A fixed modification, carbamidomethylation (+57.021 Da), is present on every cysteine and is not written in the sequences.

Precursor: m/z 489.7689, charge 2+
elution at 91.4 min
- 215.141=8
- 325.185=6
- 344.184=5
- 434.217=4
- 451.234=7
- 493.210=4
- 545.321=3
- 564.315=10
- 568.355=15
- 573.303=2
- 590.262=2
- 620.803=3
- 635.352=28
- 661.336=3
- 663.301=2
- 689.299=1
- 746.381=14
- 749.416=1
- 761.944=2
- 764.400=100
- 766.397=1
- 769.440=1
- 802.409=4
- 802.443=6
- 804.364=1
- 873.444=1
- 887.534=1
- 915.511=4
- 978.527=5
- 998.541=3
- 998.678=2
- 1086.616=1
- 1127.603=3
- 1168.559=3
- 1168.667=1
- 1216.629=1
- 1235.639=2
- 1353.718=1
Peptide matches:
- TIEALFER, very strong
Elemental formula: C44H71N11O14 | Error: +5.2 ppm | Intensity explained: 67% | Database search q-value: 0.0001 | From protein: Small ribosomal subunit protein bS6m (XELAEV_18014314mg, A0A974HV70) | Location: 25-32 | Residues whose order the peaks leave open: T1-I2, F6-R8
Marked peaks: b2 = 215.14; b3 = 344.18; y3 = 451.23; y4 = 564.32; y5 = 635.35; y6-H2O = 746.38; y6 = 764.40; precursor = 978.53

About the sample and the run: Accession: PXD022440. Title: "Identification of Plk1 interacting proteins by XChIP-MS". The sample comes from Xenopus laevis. Sample conditions: material: chromatin immunoprecipitate from sperm nuclei replicated in egg extract; extract: formaldehyde cross-linked chromatin immunoprecipitation, in-gel tryptic digest. Protease: trypsin. Mass spectrometer used: TripleTOF 4600.